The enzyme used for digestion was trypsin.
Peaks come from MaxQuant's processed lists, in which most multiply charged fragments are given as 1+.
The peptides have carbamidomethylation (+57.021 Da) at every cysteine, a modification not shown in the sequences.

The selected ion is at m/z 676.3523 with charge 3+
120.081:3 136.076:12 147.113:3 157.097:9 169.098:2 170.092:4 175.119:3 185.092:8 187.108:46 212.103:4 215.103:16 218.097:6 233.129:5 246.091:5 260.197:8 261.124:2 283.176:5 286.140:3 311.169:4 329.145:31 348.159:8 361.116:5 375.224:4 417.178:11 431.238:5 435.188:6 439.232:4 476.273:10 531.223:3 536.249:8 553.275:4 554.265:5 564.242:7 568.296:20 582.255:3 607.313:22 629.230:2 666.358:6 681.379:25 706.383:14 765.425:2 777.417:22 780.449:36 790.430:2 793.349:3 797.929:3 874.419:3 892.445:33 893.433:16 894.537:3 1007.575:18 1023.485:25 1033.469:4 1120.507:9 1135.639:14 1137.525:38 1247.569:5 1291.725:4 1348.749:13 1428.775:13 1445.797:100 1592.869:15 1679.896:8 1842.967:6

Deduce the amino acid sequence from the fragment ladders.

The neutral mass calculated from the precursor m/z 676.3523 and charge 3+ is 2026.035 Da.

y series | from C-terminus | start H2O + H+ (19.018):
y1 175.119: +156.101 = R
y ion 431.238: +256.119 = possibly Q + Q
y ion 568.296: +137.058 = H
y ion 681.379: +113.083 = L/I
y ion 780.449: +99.070 = V
y ion 1007.575: +227.126 = possibly A + R, or L/I + N, or Q + V (order not shown)
y ion 1135.639: +128.064 = Q
y ion 1291.725: +156.086 = possibly R, or G + V (order not shown)
y ion 1348.749: +57.024 = G
y ion 1445.797: +97.048 = P
y ion 1592.869: +147.072 = F
y ion 1679.896: +87.027 = S
y ion 1842.967: +163.071 = Y
Gap from the last y ion to MH+: 184.08 = possibly P + S (order not shown)

b series, read from the N-terminus, beginning at a proton (1.007):
b2 185.092: +184.085 = possibly P + S (order not shown)
b3 348.159: +163.067 = Y
b4 435.188: +87.029 = S
b5 582.255: +147.067 = F
b ion 793.349: +211.094 = possibly N + P (order not shown)

Joining the ladders at b 793.349 and y 1291.725: 57.02 = G
Joining the ladders at b 793.349 and y 1135.639: 99.06 = V

Sequence with mass gaps: <gap 184.085>YSFPGGVQ<gap 227.126>VLH<gap 256.119>R. Leu and Ile weigh the same, so both are written L.

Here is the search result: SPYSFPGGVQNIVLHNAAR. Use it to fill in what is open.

184.085 Da is SP, whose residues add up to 184.085.
227.126 Da is NI, whose residues add up to 227.127.
256.119 Da is NAA, whose residues add up to 256.117.
Calculated mass 2026.038 Da; observed 2026.035 Da.

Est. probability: 0.99
Explained peaks: 1445.797 -> y14; 780.449 -> y7; 681.379 -> y6; 568.296 -> y5; 1007.575 -> y9; 1592.869 -> y15; 1135.639 -> y10; 1348.749 -> y13; 1428.775 -> y14-NH3; 136.076 -> Y immonium; 417.178 -> b4-H2O; 157.097 -> a2; 1679.896 -> y16; 348.159 -> b3; 185.092 -> b2; 564.242 -> b5-H2O; 435.188 -> b4; 666.358 -> y13-NH3++; 1842.967 -> y17; 431.238 -> y4; 554.265 -> a5; 233.129 -> internal PY-CO; 439.232 -> internal PGGVQ; 553.275 -> internal PGGVQN; 212.103 -> internal PGG; 1291.725 -> y12; 311.169 -> internal PGGV; 175.119 -> y1; 793.349 -> b8; 582.255 -> b5; 120.081 -> F immonium; 261.124 -> internal PY